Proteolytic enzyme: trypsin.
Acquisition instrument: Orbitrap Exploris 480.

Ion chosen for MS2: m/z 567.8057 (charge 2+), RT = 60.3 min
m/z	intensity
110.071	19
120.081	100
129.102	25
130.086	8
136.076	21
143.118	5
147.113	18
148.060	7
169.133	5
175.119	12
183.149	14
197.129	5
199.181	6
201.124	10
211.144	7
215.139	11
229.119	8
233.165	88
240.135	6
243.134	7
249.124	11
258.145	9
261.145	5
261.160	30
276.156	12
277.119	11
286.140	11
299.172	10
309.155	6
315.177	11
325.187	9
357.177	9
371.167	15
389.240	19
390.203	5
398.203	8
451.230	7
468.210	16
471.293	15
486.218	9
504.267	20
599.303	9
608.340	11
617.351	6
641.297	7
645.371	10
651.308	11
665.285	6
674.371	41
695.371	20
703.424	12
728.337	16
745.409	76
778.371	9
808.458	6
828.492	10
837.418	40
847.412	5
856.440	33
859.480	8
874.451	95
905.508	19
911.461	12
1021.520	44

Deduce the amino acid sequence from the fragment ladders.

The precursor's neutral mass is 1133.597 Da, given m/z 567.8057 and charge 2+.

Here is the y series, read from the C-terminus and starting from water plus a proton (19.018):
y1 147.113: +128.095 = K
y2 276.156: +129.043 = E
y3 389.240: +113.084 = L/I
y4 504.267: +115.027 = D
y5 617.351: +113.084 = L/I
y6 674.371: +57.020 = G
y7 745.409: +71.038 = A
y8 874.451: +129.042 = E
y9 1021.520: +147.069 = F
Last y ion to MH+: 113.08 = L/I

b series | from N-terminus | start H+ (1.007):
b2 261.160: +260.153 = possibly F + L/I
b3 390.203: +129.043 = E

The peptide comes out as LFEAGLDLEK, calculated mass 1133.597 Da. Caveat: nothing in these steps tells L from I.

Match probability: 99%
Annotated peaks: 120.081 = imm(F), 874.451 = y8+, 233.165 = a2+, 745.409 = y7+, 1021.520 = y9+, 674.371 = y6+, 856.440 = y8-H2O+, 261.160 = b2+, 129.102 = y1-H2O+, 504.267 = y4+, 389.240 = y3+, 147.113 = y1+, 276.156 = y2+, 286.140 = internal-GLD, 215.139 = internal-LE-CO, 249.124 = internal-FE-CO, 277.119 = internal-FE, 201.124 = internal-LD-CO, 258.145 = y2-H2O+, 357.177 = internal-AGLD, 229.119 = internal-LD, 130.086 = y1-NH3+, 243.134 = internal-LE, 617.351 = y5+, 390.203 = b3+